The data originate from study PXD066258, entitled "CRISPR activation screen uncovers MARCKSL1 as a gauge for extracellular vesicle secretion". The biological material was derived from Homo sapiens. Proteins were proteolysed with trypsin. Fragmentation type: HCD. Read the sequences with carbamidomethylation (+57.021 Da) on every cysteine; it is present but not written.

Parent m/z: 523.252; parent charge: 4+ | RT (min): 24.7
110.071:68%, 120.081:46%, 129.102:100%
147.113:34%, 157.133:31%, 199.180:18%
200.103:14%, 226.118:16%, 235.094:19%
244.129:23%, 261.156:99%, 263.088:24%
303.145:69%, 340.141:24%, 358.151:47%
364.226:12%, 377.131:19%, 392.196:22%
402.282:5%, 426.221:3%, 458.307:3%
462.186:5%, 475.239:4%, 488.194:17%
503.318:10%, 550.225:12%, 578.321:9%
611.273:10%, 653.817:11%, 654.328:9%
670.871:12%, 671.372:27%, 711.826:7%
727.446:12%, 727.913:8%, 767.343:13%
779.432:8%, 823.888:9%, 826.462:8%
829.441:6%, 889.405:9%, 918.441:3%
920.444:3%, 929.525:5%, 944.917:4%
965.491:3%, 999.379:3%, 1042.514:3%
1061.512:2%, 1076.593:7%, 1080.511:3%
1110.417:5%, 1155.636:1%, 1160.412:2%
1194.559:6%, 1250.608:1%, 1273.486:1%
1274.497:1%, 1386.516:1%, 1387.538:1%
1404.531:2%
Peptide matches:
  LAQMISDHNDADFEEKVK | very strong
Mods: none; Molecular formula: C89H140N24O32S; Bond coverage: 9 of 17; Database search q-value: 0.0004; From protein: Ubiquitin-associated protein 2-like (UBAP2L, Q14157); Residues: 38-55; Precursor neutral mass: 2088.979 Da
Ions assigned: 110.071 imm. H | 120.081 imm. F | 129.102 y1-H2O | 147.113 y1 | 157.133 a2 | 426.221 b4-H2O | 503.318 y4 | 767.343 y13++ | 779.432 y6 | 823.888 y14++ | 889.405 y15++ | 944.917 y16-NH3++ | 965.491 y8 | 1080.511 y9 | 1194.559 y10